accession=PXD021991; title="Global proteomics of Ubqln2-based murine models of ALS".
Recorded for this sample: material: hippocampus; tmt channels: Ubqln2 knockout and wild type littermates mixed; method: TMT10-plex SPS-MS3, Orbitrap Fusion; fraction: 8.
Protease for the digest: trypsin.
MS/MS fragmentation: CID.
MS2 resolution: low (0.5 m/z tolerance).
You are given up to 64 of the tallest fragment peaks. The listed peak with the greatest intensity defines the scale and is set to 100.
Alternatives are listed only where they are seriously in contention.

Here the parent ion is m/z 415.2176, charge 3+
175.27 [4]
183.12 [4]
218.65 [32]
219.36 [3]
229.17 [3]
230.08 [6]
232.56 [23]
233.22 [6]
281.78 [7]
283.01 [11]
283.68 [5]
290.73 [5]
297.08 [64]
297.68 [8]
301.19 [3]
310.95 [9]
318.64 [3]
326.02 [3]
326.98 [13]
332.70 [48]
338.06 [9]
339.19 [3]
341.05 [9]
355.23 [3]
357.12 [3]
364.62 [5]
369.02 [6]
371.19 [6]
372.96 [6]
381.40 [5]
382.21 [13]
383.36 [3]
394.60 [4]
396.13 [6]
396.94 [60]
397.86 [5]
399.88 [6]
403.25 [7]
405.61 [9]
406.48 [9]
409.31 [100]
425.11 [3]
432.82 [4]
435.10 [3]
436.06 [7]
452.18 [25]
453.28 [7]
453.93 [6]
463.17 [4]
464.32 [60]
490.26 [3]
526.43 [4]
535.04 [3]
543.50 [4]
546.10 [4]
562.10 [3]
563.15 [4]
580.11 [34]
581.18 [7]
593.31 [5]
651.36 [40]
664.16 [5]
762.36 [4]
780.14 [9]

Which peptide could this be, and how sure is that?
[TMT6plex]-PHEAQNYR
Probability: 99%

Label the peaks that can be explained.
409.31 (precursor-H2O+++) | 297.08 (b3++) | 396.94 (b5++) | 464.32 (b2+) | 332.70 (b4++) | 651.36 (y5+) | 580.11 (y4+) | 452.18 (y3+) | 232.56 (b2++) | 326.98 (b1+) | 338.06 (y2+) | 780.14 (y6+) | 453.28 (y3+ M+1) | 581.18 (y4+ M+1) | 593.31 (b3+) | 664.16 (b4+)

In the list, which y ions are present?
y2, y3, y4, y5 and y6.